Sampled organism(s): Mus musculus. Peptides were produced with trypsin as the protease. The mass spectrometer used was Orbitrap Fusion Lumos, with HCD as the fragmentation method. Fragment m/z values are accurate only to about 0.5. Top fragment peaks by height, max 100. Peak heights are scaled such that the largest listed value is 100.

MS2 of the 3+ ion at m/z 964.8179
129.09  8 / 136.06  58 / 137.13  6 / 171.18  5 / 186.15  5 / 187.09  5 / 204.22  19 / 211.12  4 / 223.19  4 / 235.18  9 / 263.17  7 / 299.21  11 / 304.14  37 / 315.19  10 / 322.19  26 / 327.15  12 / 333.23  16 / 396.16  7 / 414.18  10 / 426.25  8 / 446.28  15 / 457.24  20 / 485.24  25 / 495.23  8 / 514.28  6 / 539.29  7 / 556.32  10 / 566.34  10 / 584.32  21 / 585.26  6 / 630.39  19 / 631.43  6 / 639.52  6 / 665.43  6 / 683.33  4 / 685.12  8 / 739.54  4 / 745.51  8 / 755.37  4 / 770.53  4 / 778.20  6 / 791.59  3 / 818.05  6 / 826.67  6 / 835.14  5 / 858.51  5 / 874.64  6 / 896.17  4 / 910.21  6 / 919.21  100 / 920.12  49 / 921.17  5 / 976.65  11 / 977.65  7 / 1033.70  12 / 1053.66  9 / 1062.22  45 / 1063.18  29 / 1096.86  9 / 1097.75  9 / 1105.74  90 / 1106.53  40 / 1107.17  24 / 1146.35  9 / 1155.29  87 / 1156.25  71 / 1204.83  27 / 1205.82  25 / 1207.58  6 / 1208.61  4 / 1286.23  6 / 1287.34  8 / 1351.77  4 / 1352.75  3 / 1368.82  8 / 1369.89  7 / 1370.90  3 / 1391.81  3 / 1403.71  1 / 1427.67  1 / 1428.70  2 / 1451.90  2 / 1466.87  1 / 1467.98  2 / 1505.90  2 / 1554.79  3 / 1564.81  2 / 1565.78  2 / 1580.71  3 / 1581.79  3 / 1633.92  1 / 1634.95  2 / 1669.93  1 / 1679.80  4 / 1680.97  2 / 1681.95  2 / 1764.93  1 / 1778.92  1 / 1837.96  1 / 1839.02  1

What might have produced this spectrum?
ASYYVVSGNDPANGEPSRAVLDALLEGK, near certain, 99%

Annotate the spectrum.
204.22  y2
333.23  y3
446.28  y4
630.39  y6
745.51  y7
858.51  y8
1368.82  y13
685.12  y13²⁺
1554.79  y15
778.20  y15²⁺
835.14  y16²⁺
919.21  y18²⁺
976.65  y19²⁺
1033.70  y20²⁺
1062.22  y21²⁺
1105.74  y22²⁺
1155.29  y23²⁺
1204.83  y24²⁺
1286.23  y25²⁺
322.19  b3
485.24  b4
584.32  b5
683.33  b6
414.18  b8²⁺
129.09  y1-H2O
186.15  y2-H2O
187.09  y2-NH3
315.19  y3-H2O
1351.77  y13-NH3
910.21  y18-H2O²⁺
1096.86  y22-H2O²⁺
1146.35  y23-H2O²⁺
304.14  b3-H2O
566.34  b5-H2O
665.43  b6-H2O
1207.58  b12-NH3
457.24  a4
556.32  a5
136.06  imm. Y
585.26  b5 M+1
631.43  y6 M+1
1208.61  b12-NH3 M+1
1352.75  y13-NH3 M+1
1369.89  y13 M+1